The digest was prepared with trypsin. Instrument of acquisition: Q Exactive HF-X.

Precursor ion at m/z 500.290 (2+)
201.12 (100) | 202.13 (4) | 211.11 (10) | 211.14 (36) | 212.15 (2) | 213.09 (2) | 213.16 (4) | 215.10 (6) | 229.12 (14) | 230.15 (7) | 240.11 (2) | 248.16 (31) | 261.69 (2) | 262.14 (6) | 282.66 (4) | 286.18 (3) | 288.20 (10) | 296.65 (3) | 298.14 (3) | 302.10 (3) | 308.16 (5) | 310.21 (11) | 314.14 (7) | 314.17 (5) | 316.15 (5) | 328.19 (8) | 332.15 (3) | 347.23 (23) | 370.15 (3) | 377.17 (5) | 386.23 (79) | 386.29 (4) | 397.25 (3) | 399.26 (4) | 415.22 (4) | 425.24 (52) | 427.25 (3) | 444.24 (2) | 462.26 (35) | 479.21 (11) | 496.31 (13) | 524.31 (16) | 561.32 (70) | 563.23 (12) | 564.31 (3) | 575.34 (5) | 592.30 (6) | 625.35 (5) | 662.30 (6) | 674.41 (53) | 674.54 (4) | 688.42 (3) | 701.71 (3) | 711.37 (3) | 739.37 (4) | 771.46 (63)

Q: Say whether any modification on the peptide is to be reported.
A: No modification to report.

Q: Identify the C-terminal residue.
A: K = lysine.

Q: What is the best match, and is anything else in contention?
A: EVPLVDVTK (prob. 99%)

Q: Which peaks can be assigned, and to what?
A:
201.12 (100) a2 | 202.13 (4) unknown | 211.11 (10) b2-H2O | 211.14 (36) unknown | 212.15 (2) unknown | 213.09 (2) unknown | 213.16 (4) int LV | 215.10 (6) unknown | 229.12 (14) b2 | 230.15 (7) y2-H2O | 240.11 (2) unknown | 248.16 (31) y2 | 261.69 (2) unknown | 262.14 (6) unknown | 282.66 (4) unknown | 286.18 (3) unknown | 288.20 (10) unknown | 296.65 (3) unknown | 298.14 (3) int DVT-H2O | 302.10 (3) unknown | 308.16 (5) b3-H2O | 310.21 (11) int VPL | 314.14 (7) unknown | 314.17 (5) int VDV | 316.15 (5) int DVT | 328.19 (8) unknown | 332.15 (3) unknown | 347.23 (23) y3 | 370.15 (3) unknown | 377.17 (5) unknown | 386.23 (79) y7 2+ | 386.29 (4) unknown | 397.25 (3) unknown | 399.26 (4) unknown | 415.22 (4) int VDVT | 425.24 (52) int PLVD | 427.25 (3) y8-NH3 2+ | 444.24 (2) y4-H2O | 462.26 (35) y4 | 479.21 (11) unknown | 496.31 (13) unknown | 524.31 (16) int PLVDV | 561.32 (70) y5 | 563.23 (12) unknown | 564.31 (3) unknown | 575.34 (5) unknown | 592.30 (6) unknown | 625.35 (5) unknown | 662.30 (6) unknown | 674.41 (53) y6 | 674.54 (4) unknown | 688.42 (3) unknown | 701.71 (3) unknown | 711.37 (3) unknown | 739.37 (4) unknown | 771.46 (63) y7

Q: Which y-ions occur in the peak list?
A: y2, y3, y4, y5, y6 and y7.

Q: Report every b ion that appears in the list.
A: b2.

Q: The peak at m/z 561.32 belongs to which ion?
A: The signal at m/z 561.32 corresponds to y5, namely the last 5 residues (VDVTK), charge 1+.

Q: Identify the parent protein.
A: Unconventional myosin-Ib (Myo1b, Q05096), residues 1028 to 1036.